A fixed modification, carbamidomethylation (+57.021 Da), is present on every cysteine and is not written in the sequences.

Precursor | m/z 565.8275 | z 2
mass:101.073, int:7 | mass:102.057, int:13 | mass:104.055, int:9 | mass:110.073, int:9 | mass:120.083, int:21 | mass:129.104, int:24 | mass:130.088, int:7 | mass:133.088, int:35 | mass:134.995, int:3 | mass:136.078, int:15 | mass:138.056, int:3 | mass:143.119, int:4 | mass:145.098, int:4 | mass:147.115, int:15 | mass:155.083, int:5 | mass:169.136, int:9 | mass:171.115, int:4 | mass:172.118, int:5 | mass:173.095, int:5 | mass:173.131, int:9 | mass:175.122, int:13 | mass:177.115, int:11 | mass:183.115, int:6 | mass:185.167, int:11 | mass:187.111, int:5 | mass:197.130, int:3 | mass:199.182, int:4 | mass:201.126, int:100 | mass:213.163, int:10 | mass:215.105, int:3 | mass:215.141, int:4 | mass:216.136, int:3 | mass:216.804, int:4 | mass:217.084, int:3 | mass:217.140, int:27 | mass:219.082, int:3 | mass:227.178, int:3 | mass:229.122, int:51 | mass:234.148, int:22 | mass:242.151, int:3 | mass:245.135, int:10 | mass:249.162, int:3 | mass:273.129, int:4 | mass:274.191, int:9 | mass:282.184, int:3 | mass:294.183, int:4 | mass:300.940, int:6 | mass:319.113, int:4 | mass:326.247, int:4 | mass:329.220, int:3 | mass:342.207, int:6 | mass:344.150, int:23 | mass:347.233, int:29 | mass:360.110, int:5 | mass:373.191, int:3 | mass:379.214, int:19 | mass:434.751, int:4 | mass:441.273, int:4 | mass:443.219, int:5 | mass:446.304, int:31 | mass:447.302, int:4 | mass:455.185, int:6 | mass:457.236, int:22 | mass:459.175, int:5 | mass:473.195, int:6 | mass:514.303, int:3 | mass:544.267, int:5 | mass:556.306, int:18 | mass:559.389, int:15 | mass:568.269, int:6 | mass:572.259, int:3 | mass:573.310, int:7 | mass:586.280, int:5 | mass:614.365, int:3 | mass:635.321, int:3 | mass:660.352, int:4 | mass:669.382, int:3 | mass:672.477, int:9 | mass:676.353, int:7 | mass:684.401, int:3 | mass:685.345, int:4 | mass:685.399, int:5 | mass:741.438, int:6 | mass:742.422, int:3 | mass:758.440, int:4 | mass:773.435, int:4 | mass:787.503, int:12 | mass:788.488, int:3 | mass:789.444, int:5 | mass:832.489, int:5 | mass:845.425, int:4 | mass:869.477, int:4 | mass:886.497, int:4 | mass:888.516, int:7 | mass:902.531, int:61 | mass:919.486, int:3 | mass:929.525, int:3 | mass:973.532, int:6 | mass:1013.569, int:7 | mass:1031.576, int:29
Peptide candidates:
  VEDDLIVLSK (99%)
Molecular formula: C50H87N11O18
Monoisotopic mass: 1129.6231 Da
Error: +15.4 ppm
Taxon: Brochothrix thermosphacta
Peak identities: {"102.057": "imm(E)", "129.104": "y1-H2O", "130.088": "y1-NH3", "147.115": "y1", "185.167": "internal-IV-CO", "199.182": "internal-LI-CO", "201.126": "a2", "213.163": "internal-IV", "216.136": "y2-H2O", "227.178": "internal-LI", "229.122": "b2", "234.148": "y2", "326.247": "internal-LIV", "329.220": "y3-H2O", "342.207": "internal-DLI", "344.150": "b3", "347.233": "y3", "360.110": "internal-EDD", "441.273": "internal-DLIV", "446.304": "y4", "457.236": "internal-DDLI", "459.175": "b4", "473.195": "internal-EDDL", "544.267": "a5", "559.389": "y5", "572.259": "b5", "672.477": "y6", "685.345": "b6", "787.503": "y7", "902.531": "y8", "1013.569": "y9-H2O", "1031.576": "y9"}

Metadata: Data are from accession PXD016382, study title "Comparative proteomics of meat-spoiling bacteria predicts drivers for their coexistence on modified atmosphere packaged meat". Sample details: material: bacterial cells; medium: meat simulation medium; time: exponential growth phase. Proteins were cut into peptides with trypsin. Measured on Q Exactive HF-X (HCD).